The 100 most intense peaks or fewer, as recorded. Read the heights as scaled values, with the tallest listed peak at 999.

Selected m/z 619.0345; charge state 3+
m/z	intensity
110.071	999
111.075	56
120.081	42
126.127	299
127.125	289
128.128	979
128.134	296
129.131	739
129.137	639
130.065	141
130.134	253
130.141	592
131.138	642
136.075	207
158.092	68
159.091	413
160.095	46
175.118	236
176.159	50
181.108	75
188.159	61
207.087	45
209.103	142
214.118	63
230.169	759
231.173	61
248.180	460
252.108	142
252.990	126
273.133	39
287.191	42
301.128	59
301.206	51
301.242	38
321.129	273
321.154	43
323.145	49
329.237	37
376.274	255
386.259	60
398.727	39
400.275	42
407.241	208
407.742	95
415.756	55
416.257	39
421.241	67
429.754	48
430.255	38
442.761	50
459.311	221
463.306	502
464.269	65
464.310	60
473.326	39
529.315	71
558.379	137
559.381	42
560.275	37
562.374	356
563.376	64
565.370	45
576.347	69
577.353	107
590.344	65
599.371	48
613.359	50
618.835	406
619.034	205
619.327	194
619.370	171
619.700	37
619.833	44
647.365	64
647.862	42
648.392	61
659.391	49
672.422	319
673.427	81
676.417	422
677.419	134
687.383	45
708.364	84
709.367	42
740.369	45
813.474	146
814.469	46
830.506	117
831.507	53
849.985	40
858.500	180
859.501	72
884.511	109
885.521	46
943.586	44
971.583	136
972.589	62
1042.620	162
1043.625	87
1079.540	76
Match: TK[+229.1629]VNWLAHNVSK[+229.1629]
Reliability: secure, 99%
Molecular formula: C79[13C]8H141N21[15N]2O21
Share of listed intensity explained: 77%
Backbone bonds with an ion: 10 of 11
Neutral mass: 1854.082 Da
Order not shown by the fragments: T1-K2
Ion assignments:
110.071: Imm-H
128.128: tag reporter
230.169: whole tag
129.131: tag reporter
131.138: tag reporter
129.137: tag reporter
130.141: tag reporter
463.306: y2
676.417: y4
159.091: Imm-W
562.374: y3
672.422: b4
126.127: tag reporter
128.134: tag reporter
127.125: tag reporter
376.274: y1
130.134: tag reporter
459.311: b2
407.241: y5^2
619.034: parent^3
858.500: b5
619.370: parent^3 iso1
1042.620: b7
813.474: y5
209.103: AH internal
252.108: HN internal
558.379: b3
971.583: b6
677.419: y4 iso1
830.506: a5
884.511: y6
407.742: y5^2 iso1
1043.625: b7 iso1
673.427: b4 iso1
181.108: AH-28 internal
859.501: b5 iso1
421.241: b5-17^2
590.344: b8^2
563.376: y3 iso1
647.365: b9^2
214.118: VN internal
972.589: b6 iso1
231.173: whole tag iso1
464.310: y2 iso1
301.128: NW internal
111.075: Imm-H iso1
831.507: a5 iso1
613.359: parent-17^3
442.761: y6^2
323.145: AHN internal
659.391: y4-17
429.754: b5^2
160.095: Imm-W iso1
885.521: y6 iso1
943.586: a6
647.862: b9^2 iso1
559.381: b3 iso1
398.727: y5-17^2
273.133: NW-28 internal
430.255: b5^2 iso1
619.700: parent^3 iso2

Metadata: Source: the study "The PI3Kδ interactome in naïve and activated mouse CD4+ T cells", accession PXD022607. organism=Mus musculus. Experimental condition: material: CD4+ T cell blasts; extract: streptavidin affinity purification; mixed: p110δ-AviTag vs control pull-down, unstimulated vs TCR-stimulated. The proteins had been digested by trypsin. The instrument was Q Exactive Plus, and the fragmentation method was HCD.